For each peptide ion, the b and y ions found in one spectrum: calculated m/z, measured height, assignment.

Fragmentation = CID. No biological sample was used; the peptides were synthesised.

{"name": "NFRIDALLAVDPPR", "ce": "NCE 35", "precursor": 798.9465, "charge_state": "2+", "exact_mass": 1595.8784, "peakList": [[262.119,1,"b2"],[272.172,1,"y2"],[369.224,58,"y3"],[384.224,1,"y7²⁺"],[418.220,1,"b3"],[476.285,1,"y9²⁺"],[484.251,1,"y4"],[531.304,1,"b4"],[557.324,1,"b10²⁺"],[583.320,1,"y5"],[614.838,1,"b11²⁺"],[646.331,6,"b5"],[654.357,1,"y6"],[663.364,1,"b12²⁺"],[668.391,1,"y12²⁺"],[717.368,1,"b6"],[741.925,4,"y13²⁺"],[767.441,4,"y7"],[830.452,1,"b7"],[880.525,1,"y8"],[943.536,1,"b8"],[951.562,4,"y9"],[1014.573,1,"b9"],[1066.589,1,"y10"],[1113.641,1,"b10"],[1179.673,1,"y11"],[1228.668,100,"b11"],[1325.721,1,"b12"],[1335.774,1,"y12"],[1422.774,1,"b13"]]}

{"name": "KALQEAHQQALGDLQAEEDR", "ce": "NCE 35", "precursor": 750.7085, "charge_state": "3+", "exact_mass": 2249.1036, "peakList": [[221.145,1,"b4²⁺"],[290.146,7,"y2"],[310.138,1,"y5²⁺"],[313.223,3,"b3"],[321.184,1,"b6²⁺"],[374.167,1,"y6²⁺"],[389.714,4,"b7²⁺"],[419.188,9,"y3"],[441.282,3,"b4"],[453.743,16,"b8²⁺"],[488.223,1,"y8²⁺"],[517.773,33,"b9²⁺"],[548.231,17,"y4"],[553.291,100,"b10²⁺"],[570.325,10,"b5"],[573.275,4,"y10²⁺"],[608.794,1,"y11²⁺"],[609.833,81,"b11²⁺"],[619.268,47,"y5"],[638.344,23,"b12²⁺"],[641.362,7,"b6"],[695.857,72,"b13²⁺"],[736.852,6,"y13²⁺"],[752.399,1,"b14²⁺"],[778.421,31,"b7"],[805.382,7,"y14²⁺"],[816.429,38,"b15²⁺"],[840.900,22,"y15²⁺"],[851.947,22,"b16²⁺"],[860.411,44,"y7"],[905.422,5,"y16²⁺"],[906.479,15,"b8"],[975.438,25,"y8"],[1025.993,20,"y18²⁺"],[1032.459,100,"y9"],[1034.538,21,"b9"],[1038.503,19,"b19²⁺"],[1105.575,6,"b10"],[1145.543,40,"y10"],[1216.580,18,"y11"],[1218.659,7,"b11"],[1275.680,1,"b12"],[1344.639,5,"y12"],[1390.707,2,"b13"],[1472.698,1,"y13"],[1503.791,1,"b14"],[1680.794,1,"y15"]]}

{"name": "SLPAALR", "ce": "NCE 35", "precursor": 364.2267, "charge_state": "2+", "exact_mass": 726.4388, "peakList": [[175.119,1,"y1"],[201.123,12,"b2"],[264.169,100,"y5²⁺"],[288.203,4,"y2"],[298.176,1,"b3"],[320.711,1,"y6²⁺"],[359.240,1,"y3"],[369.213,1,"b4"],[430.277,1,"y4"],[440.250,1,"b5"],[527.330,31,"y5"],[553.334,1,"b6"]]}

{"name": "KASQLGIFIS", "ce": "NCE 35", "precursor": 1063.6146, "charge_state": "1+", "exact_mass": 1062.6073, "peakList": [[366.202,1,"y3"],[415.230,1,"b4"],[479.286,1,"y4"],[528.314,6,"b5"],[536.308,1,"y5"],[585.336,3,"b6"],[649.392,1,"y6"],[698.420,35,"b7"],[777.451,1,"y7"],[845.488,35,"b8"],[864.483,1,"y8"],[935.520,1,"y9"],[958.572,100,"b9"]]}